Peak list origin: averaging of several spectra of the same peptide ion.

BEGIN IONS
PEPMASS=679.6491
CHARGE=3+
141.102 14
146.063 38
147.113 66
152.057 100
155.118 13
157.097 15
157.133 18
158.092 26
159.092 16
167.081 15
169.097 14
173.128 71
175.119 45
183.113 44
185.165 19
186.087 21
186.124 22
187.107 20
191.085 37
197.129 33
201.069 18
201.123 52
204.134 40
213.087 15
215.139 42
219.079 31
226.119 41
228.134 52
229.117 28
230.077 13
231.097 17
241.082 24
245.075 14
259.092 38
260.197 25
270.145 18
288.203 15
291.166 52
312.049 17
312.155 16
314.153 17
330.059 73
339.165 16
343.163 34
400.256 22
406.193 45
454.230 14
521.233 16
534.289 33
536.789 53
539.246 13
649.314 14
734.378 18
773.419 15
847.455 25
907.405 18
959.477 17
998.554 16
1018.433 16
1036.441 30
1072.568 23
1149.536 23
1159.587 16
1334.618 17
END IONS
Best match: MSIEEINALEEEDKN[+0.9840]SGK
Estimated confidence: 0.99
Elemental formula: C83H137N21O36S
Theoretical neutral mass: 2035.9256 Da
Matched intensity: 28%
Protein match: Tyrosine--tRNA ligase (tyrS, P0AGJ9)
Position in protein: 278-295
Order not shown by the fragments: M1-S2, I3-I6, N7-A8
Annotated peaks:
  147.11 y1 +K
  204.13 y2 +G
  291.17 y3 +S
  406.19 y4 +N[+0.9840]
  534.29 y5 +K
  649.31 y6 +D
  907.41 y8 +EE
  1036.44 y9 +E
  1149.54 y10 +L
  1334.62 y12 +NA
  219.08 b2 +MS
  186.12 y2-H2O
  187.11 y2-NH3
  1018.43 y9-H2O
  201.07 b2-H2O
  314.15 b3-H2O
  191.09 a2

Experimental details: The analysed material came from Escherichia coli. The spectra were recorded with HCD fragmentation.